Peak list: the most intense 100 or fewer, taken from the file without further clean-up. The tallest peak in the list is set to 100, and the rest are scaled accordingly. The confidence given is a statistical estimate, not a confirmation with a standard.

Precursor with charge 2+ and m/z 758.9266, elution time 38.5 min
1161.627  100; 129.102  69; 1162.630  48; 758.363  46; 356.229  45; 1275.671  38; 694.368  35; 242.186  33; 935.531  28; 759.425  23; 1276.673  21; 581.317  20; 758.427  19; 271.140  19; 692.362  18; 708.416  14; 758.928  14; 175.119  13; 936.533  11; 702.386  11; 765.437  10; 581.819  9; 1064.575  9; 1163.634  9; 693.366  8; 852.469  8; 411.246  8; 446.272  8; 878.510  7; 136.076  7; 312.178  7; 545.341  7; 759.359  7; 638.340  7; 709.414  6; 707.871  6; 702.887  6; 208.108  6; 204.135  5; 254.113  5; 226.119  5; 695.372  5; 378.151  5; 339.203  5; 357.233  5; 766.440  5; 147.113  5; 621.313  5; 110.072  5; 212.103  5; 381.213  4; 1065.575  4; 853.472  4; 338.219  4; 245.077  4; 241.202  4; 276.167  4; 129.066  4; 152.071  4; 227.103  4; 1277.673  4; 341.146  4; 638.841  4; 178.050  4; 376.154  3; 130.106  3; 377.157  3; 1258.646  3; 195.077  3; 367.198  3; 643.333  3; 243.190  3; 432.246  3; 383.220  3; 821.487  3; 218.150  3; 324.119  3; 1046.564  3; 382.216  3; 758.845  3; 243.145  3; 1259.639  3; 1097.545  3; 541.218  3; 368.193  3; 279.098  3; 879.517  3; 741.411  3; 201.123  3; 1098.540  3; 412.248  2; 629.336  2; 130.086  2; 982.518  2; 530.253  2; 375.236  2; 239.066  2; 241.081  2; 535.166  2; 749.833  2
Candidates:
1) IKNPEGGLYVAVTR: 0.99
Modified residues: none
Formula: C68H113N19O20
Calculated monoisotopic mass: 1515.8409 Da
Mass error: -1.5 ppm
Intensity explained: 57%
Bond coverage: 12 of 13
Protein's organism: Mus musculus
Order not shown by the fragments: L8-Y9
Matched peaks: 1161.627 y11; 1162.630 y11 iso1; 356.229 b3; 1275.671 y12; 242.186 b2; 935.531 y9; 759.425 p²⁺ iso1; 1276.673 y12 iso1; 581.317 y11²⁺; 758.928 p²⁺; 175.119 y1; 936.533 y9 iso1; 702.386 y13²⁺; 581.819 y11²⁺ iso1; 1064.575 y10; 1163.634 y11 iso2; 411.246 y7²⁺; 446.272 y4; 878.510 y8; 136.076 imm. Y; 545.341 y5; 638.340 y12²⁺; 702.887 y13²⁺ iso1; 339.203 b3-NH3; 357.233 b3 iso1; 212.103 int. NP; 1065.575 y10 iso1; 338.219 b3-H2O; 276.167 y2; 227.103 int. PE; 1277.673 y12 iso2; 341.146 int. NPE; 638.841 y12²⁺ iso1; 1258.646 y12-NH3; 243.190 b2 iso1; 821.487 y7; 1046.564 y10-H2O; 243.145 int. KN; 1259.639 y12-NH3 iso1; 879.517 y8 iso1; 201.123 int. VT; 629.336 y12-H2O²⁺; 375.236 y3

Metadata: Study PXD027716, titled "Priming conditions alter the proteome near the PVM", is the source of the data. This sample is of Mus musculus origin. Sample conditions: strain: T. gondii ME49 expressing GFP and luciferase; material: bone marrow-derived dendritic cells; treatment: Toxoplasma gondii infection; time: 2 h post-infection. Peptides were produced with trypsin as the protease. Fragmentation by HCD; spectra measured on Q Exactive HF.